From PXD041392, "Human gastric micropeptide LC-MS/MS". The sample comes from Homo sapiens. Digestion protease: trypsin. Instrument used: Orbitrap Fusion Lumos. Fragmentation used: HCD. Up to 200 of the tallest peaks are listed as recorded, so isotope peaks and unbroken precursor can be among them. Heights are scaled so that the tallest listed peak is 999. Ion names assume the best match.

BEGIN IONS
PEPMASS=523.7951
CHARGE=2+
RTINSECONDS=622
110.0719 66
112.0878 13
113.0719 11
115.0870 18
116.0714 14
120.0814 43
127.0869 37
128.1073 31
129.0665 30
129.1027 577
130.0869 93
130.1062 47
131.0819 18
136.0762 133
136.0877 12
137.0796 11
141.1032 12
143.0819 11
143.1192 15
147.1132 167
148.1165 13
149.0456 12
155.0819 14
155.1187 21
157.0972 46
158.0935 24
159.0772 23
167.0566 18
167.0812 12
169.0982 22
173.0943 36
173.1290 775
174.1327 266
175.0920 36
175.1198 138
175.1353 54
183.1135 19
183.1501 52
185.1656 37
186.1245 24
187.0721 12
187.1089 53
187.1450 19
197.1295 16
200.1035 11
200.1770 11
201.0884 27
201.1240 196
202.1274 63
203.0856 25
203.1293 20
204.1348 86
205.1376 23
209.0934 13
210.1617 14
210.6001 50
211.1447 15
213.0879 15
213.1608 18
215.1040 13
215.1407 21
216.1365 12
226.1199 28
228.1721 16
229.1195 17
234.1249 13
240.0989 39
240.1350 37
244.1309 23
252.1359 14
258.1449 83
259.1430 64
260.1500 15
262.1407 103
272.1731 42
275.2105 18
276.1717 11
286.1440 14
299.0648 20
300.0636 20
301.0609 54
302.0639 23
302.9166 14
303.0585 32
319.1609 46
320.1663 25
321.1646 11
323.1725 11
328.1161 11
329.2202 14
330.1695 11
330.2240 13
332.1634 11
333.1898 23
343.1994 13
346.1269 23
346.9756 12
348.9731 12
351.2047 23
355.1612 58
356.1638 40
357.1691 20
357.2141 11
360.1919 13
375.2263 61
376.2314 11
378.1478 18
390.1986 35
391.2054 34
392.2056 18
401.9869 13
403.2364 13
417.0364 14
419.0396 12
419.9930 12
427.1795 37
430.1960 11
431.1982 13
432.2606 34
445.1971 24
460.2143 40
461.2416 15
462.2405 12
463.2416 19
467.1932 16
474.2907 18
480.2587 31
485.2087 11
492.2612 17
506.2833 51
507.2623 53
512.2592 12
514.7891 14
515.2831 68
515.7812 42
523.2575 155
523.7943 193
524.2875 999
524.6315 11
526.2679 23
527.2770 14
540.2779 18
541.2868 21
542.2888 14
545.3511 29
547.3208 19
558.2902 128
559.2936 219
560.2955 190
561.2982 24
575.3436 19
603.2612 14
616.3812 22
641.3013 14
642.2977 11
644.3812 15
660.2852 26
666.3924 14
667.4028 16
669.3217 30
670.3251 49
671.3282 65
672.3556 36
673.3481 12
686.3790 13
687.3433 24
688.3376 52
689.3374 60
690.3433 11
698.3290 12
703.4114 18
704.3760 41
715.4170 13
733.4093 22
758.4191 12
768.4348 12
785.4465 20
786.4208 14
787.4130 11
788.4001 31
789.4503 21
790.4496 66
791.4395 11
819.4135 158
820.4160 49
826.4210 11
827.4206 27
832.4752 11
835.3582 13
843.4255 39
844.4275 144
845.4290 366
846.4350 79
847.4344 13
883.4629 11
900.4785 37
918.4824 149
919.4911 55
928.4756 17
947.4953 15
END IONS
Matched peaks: 129.10 y1-H2O, 130.09 y1-NH3, 130.11 y1-H2O isotope, 147.11 y1, 148.12 y1 isotope, 200.18 a2, 210.16 b2-H2O, 211.14 b2-NH3, 228.17 b2, 244.13 y2-H2O, 262.14 y2, 343.20 b3, 357.21 y3-H2O, 375.23 y3, 376.23 y3 isotope, 474.29 y4, 514.79 p-H2O^2, 515.28 p-NH3^2, 515.78 p-NH3^2 isotope, 523.79 p^2, 575.34 y5, 672.36 b6, 686.38 y6-H2O, 785.45 b7, 819.41 y7, 820.42 y7 isotope, 900.48 b8, 918.48 y8, 919.49 y8 isotope
Peptide call: KVDETVLDK
Chance of being right: 99%
Formula: C45H79N11O17; Precursor error: +9.6 ppm; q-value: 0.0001; Protein match: Sulfotransferase 1C2 (SULT1C2, O00338); Order taken from the database: none